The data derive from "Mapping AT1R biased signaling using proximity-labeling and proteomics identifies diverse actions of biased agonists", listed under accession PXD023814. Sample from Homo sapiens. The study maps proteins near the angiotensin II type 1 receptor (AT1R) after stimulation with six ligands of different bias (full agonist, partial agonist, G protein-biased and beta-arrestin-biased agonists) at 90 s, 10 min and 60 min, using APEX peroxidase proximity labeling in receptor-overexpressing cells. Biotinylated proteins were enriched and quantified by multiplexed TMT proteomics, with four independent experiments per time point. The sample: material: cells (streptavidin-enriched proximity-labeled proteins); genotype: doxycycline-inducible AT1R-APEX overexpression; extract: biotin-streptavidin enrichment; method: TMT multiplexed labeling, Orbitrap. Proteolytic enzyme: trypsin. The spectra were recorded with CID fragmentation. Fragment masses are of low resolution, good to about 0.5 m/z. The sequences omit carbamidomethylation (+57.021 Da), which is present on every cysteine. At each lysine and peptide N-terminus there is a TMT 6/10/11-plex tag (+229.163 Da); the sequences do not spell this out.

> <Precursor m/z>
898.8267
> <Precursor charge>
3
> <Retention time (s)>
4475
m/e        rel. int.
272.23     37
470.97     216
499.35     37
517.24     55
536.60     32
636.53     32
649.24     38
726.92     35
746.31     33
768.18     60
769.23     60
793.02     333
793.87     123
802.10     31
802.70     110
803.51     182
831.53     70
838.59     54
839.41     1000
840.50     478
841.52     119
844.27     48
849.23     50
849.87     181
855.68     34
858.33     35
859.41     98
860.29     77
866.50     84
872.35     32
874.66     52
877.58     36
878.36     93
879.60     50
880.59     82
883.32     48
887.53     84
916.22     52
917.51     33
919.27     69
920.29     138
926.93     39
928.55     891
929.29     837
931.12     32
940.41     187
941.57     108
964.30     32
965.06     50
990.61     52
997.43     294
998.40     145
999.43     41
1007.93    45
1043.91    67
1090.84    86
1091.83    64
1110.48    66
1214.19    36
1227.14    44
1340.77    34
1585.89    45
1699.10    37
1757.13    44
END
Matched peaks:
* 272.23 = y2 +PR
* 517.24 = y5 +SGT
* 746.31 = y7 +TQ
* 940.41 = y9 +PP
* 470.97 = y9^2
* 997.43 = y10 +G
* 1110.48 = y11 +L
* 802.70 = y15^2
* 831.53 = y16^2 +G
* 928.55 = y18^2 +PP
* 839.41 = b6
* 1090.84 = b9 +PPG
* 793.02 = b13^2
* 849.87 = b14^2 +L
* 878.36 = b15^2 +G
* 917.51 = b16-H2O^2
* 840.50 = b6 M+1
* 941.57 = y9 M+1
* 998.40 = y10 M+1
* 1091.83 = b9 M+1
Shortlist:
- QPSLLAPPGPPNWLGPPTQSGTPR, probability 99%
Mods: only the fixed ones; Chemical formula: C120[13C]4H193N32[15N]O34; Share of listed intensity explained: 58%; Cleavages seen: 9 of 23; Protein match: Isoform 2 of Serine/threonine-protein kinase TAO2 (TAOK2, Q9UL54-2); Neutral mass: 2693.458 Da